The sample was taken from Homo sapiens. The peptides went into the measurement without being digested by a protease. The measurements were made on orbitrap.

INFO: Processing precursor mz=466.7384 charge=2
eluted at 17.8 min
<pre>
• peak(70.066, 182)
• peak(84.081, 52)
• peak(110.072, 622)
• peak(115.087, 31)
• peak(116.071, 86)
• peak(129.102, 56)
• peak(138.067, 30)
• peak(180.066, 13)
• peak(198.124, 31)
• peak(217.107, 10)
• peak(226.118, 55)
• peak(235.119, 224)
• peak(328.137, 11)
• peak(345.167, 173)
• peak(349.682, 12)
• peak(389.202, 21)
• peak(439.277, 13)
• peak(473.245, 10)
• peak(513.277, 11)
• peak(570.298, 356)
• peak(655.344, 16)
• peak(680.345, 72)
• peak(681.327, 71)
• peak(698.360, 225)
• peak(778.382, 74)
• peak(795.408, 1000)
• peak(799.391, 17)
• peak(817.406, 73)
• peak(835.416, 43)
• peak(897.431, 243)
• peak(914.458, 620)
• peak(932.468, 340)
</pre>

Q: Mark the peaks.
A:
| m/z | ion |
|---|---|
| 116.071 | y1 |
| 513.277 | y5 |
| 570.298 | y6 |
| 698.360 | y7 |
| 349.682 | y7(2+) |
| 795.408 | y8 |
| 235.119 | b2 |
| 817.406 | b8 |
| 680.345 | y7-18 |
| 681.327 | y7-17 |
| 778.382 | y8-17 |
| 389.202 | y8-18(2+) |
| 217.107 | b2-18 |
| 345.167 | b3-18 |
| 655.344 | b6-18 |
| 799.391 | b8-18 |
| 932.468 | p |
| 198.124 | internal PQ-28 |
| 226.118 | internal PQ |
| 70.066 | Imm-P |
| 110.072 | Imm-H |

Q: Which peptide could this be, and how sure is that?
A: HPQGPRGSP, very high, 99%

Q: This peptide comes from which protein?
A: Ribosomal RNA processing protein 1 homolog B (RRP1B, Q14684), residues 506 to 514.

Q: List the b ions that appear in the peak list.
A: b2 and b8.